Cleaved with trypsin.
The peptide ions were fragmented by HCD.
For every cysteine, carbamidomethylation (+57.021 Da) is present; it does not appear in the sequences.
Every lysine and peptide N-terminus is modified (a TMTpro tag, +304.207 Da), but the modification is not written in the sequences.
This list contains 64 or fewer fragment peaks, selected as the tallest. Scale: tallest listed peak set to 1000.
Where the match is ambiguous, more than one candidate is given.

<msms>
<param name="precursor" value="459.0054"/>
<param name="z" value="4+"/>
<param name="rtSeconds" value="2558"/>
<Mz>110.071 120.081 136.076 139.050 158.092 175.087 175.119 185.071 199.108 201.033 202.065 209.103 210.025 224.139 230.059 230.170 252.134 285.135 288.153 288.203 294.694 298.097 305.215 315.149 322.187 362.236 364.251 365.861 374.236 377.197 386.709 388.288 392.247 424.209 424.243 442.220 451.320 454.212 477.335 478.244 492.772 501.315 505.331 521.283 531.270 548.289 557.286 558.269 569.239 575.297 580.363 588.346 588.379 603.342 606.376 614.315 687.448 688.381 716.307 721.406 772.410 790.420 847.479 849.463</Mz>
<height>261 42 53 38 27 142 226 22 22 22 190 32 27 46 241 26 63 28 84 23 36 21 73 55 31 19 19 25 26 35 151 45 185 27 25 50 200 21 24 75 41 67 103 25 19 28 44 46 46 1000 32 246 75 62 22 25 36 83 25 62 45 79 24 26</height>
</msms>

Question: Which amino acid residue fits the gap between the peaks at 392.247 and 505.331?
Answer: They sit 113.084 apart, and that matches leucine or isoleucine (L/I) (residue mass 113.084).

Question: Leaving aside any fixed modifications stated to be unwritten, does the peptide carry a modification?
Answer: Negative.

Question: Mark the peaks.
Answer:
| m/z | ion |
|---|---|
| 451.320 | y1 |
| 588.379 | y2 |
| 294.694 | y2++ |
| 687.448 | y3 |
| 847.479 | y4 |
| 424.243 | y4++ |
| 492.772 | y5++ |
| 614.315 | y7++ |
| 392.247 | b1 |
| 505.331 | b2 |
| 606.376 | b3 |
| 721.406 | b4 |
| 849.463 | b5 |
| 548.289 | y6-NH3++ |
| 364.251 | a1 |
| 477.335 | a2 |
| 110.071 | imm(H) |
| 305.215 | cleaved tag |

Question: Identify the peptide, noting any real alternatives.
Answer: SLTDQHCVHK (confident)

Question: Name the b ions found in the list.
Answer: b1, b2, b3, b4 and b5.